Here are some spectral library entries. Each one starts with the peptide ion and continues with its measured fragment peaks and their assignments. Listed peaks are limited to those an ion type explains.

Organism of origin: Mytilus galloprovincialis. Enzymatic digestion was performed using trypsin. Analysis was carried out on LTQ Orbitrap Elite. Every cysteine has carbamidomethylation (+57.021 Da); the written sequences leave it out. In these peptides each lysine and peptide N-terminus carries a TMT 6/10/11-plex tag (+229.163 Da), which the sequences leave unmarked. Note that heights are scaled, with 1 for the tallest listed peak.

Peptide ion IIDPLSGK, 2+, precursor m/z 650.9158
230.170 0.896 intact tag
298.176 0.017 int(PLS)
315.259 0.290 a1+
326.173 0.017 int(IDP)
343.254 0.362 b1+
376.275 0.241 y1+
428.342 0.025 a2+
433.297 0.156 y2+
456.340 0.117 b2+
520.329 0.203 y3+
571.365 0.740 b3+
633.411 0.066 y4+
668.416 0.023 b4+
712.456 0.030 y5-H2O+
730.464 1.000 y5+
781.502 0.047 b5+
845.495 0.220 y6+
958.580 0.215 y7+
Confidence: near certain

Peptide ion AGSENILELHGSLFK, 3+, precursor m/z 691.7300
102.055 0.033 Imm-E
110.071 0.806 Imm-H
120.081 0.070 Imm-F
167.093 0.023 int(HG-CO)
195.087 0.096 int(HG)
223.155 0.038 int(LH-CO)
230.170 0.444 intact tag
243.134 0.024 int(LE)
251.150 0.037 int(LH)
273.212 0.023 a1+
282.120 0.039 int(HGS)
301.207 0.028 b1+
308.172 0.021 int(LHG)
358.227 0.026 b2+
376.275 0.221 y1+
395.204 0.020 int(LHGS)
427.250 0.019 b3-H2O+
523.344 0.210 y2+
546.308 0.042 a4+
574.303 0.232 b4+
636.426 0.070 y3+
660.349 0.112 a5+
688.345 1.000 b5+
723.459 0.239 y4+
763.455 0.036 y5-NH3+
773.434 0.264 a6+
780.481 0.814 y5+
801.430 0.772 b6+
914.514 0.315 b7+
917.539 0.203 y6+
1015.559 0.078 a8+
1030.618 0.076 y7+
1043.555 0.690 b8+
1156.638 0.175 b9+
1159.663 0.038 y8+
1272.747 0.025 y9+
Confidence: near certain

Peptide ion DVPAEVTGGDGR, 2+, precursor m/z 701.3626
158.093 0.090 y1-NH3+
175.120 0.100 y1+
232.140 0.818 y2+
298.140 0.155 int(PAE)
331.126 0.070 int(TGGD)
345.197 0.709 b1+
416.272 0.398 a2+
444.265 0.259 b2+
562.257 0.103 y6+
661.326 0.214 y7+
741.397 0.401 b5+
861.404 0.097 y9+
958.460 1.000 y10+
1057.528 0.587 y11+
1170.584 0.166 b10+
Confidence: near certain

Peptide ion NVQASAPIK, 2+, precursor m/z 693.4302
230.171 1.000 intact tag
316.219 0.095 a1+
344.214 0.659 b1+
376.276 0.516 y1+
415.287 0.362 a2+
443.282 0.231 b2+
571.340 0.416 b3+
586.413 0.803 y3+
642.378 0.239 b4+
657.453 0.132 y4+
729.411 0.427 b5+
744.485 0.213 y5+
772.455 0.142 a6+
800.451 0.476 b6+
815.524 0.311 y6+
943.572 0.318 y7+
1042.648 0.139 y8+
Confidence: near certain